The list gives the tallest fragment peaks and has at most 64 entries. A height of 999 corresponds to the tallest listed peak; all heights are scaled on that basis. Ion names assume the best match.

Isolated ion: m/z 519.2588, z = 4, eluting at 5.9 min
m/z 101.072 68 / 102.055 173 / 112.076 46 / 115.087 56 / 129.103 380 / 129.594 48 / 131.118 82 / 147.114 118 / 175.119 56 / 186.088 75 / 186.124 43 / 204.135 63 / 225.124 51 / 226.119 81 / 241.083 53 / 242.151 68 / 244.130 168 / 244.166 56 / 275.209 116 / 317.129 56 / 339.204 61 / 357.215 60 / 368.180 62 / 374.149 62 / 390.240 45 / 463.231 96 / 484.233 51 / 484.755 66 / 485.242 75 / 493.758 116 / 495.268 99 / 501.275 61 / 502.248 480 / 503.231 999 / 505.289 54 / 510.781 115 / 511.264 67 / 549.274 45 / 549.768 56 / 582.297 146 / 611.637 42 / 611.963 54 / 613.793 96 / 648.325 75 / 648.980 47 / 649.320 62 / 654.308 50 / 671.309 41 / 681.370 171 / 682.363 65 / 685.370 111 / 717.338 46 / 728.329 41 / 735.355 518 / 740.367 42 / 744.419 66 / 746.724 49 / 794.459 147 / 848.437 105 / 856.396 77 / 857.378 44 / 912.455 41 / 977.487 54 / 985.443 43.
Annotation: 101.072 = imm Q; 102.055 = imm E; 129.103 = y1-H2O; 129.594 = y2-NH3++; 147.114 = y1; 225.124 = b2-NH3; 242.151 = b2; 275.209 = y2; 368.180 = y6++; 390.240 = y3; 485.242 = b8++; 501.275 = y4-H2O; 502.248 = y4-NH3; 549.274 = b9++; 611.637 = y15+++; 613.793 = b10++; 648.325 = y5; 654.308 = y16+++; 717.338 = y6-H2O; 735.355 = y6; 848.437 = y7; 912.455 = b7; 977.487 = y8
Match: LQERQEQGQEISEEDKK 99%
PTMs: none; Bond coverage: 11 of 16; Protein: Control of competence regulator ComK, YlbF/YmcA (DEACI_2602, A0A8S0WZF5); Precursor neutral mass: 2073.006 Da; Residues the ladder does not order: E3-Q7

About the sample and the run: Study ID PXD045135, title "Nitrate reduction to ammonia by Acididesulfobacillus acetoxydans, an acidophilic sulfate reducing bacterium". The material is from Acididesulfobacillus acetoxydans. Experimental condition: strain: DSM 29876; material: cells; medium: anoxic basal medium with glycerol and yeast extract; time: mid-exponential phase; treatment: sulfate as electron acceptor (20 mM sulfate). The proteins were cleaved with trypsin. The measurements used Orbitrap Exploris 480 as the mass spectrometer and HCD for fragmentation.